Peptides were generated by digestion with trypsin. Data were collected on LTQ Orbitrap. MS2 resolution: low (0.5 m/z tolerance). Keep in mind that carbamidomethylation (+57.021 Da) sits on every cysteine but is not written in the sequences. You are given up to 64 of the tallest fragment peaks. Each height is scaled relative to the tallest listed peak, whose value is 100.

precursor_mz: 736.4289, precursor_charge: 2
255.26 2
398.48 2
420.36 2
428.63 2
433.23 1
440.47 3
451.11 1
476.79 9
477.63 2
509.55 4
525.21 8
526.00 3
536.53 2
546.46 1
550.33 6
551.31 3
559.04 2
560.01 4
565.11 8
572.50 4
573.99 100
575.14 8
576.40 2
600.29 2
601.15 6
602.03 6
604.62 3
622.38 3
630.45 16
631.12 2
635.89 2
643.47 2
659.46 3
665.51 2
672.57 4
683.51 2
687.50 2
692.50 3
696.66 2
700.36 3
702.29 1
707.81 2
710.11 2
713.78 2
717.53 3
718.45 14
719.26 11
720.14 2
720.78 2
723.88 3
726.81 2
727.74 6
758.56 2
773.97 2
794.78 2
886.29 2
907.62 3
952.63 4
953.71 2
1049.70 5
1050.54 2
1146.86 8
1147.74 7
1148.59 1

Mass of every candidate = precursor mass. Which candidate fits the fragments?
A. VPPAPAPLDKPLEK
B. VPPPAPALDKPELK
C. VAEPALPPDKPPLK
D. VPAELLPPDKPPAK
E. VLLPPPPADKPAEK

Answer: E
Matched b and y ions stand at 1 for A, 2 for B, 2 for C, 1 for D and 11 for E.

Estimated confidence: 0.99
Ion assignments:
- 476.79: y9++
- 525.21: y10++
- 565.11: y11-H2O++
- 572.50: y5+
- 573.99: y11++
- 630.45: y12++
- 727.74: p-H2O++
- 952.63: y9+
- 953.71: y9+ iso1
- 1049.70: y10+
- 1050.54: y10+ iso1
- 1146.86: y11+
- 1147.74: y11+ iso1